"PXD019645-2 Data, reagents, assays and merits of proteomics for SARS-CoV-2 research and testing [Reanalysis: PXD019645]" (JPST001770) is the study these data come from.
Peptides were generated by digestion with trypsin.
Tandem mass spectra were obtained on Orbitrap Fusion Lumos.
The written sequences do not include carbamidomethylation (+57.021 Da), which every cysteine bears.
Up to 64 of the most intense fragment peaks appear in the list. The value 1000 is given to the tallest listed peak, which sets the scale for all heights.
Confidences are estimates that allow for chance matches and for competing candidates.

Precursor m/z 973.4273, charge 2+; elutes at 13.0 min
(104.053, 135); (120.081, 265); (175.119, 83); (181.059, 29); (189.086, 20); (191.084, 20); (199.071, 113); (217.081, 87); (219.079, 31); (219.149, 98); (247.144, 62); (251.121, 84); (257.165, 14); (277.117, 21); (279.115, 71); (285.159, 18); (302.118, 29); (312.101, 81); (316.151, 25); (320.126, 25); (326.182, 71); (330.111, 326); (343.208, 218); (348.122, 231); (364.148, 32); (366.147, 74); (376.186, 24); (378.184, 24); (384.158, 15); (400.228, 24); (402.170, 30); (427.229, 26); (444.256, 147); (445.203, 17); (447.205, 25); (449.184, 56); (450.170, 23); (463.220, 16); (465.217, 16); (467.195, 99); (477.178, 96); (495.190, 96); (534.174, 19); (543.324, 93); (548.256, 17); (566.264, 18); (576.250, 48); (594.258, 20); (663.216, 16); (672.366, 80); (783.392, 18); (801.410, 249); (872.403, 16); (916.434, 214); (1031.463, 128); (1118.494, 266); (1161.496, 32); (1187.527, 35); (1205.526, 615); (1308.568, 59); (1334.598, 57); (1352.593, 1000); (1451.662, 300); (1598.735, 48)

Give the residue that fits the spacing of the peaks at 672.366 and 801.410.
Here the gap is 129.044, a match for glutamate (E) with its residue mass of 129.043.

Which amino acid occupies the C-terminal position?
Arginine, R.

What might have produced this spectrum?
ESMFVFSSDDEEVTPAR - 0.99

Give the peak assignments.
1352.593 y12, 1205.526 y11, 330.111 b3-H2O, 1451.662 y13, 1118.494 y10, 120.081 imm F, 801.410 y7, 348.122 b3, 343.208 y3, 916.434 y8, 444.256 y4, 104.053 imm M, 1031.463 y9, 199.071 b2-H2O, 467.195 a4, 219.149 internal FV-CO, 495.190 b4, 477.178 b4-H2O, 543.324 y5, 217.081 b2, 251.121 internal MF-CO, 175.119 y1, 672.366 y6, 366.147 internal SMF, 279.115 internal MF, 326.182 y3-NH3, 247.144 internal FV, 576.250 b5-H2O, 1598.735 y14, 219.079 internal SM, 427.229 y4-NH3, 320.126 a3, 378.184 internal MFV, 189.086 a2, 594.258 b5, 191.084 internal SM-CO, 566.264 a5, 783.392 y7-H2O, 465.217 internal SMFV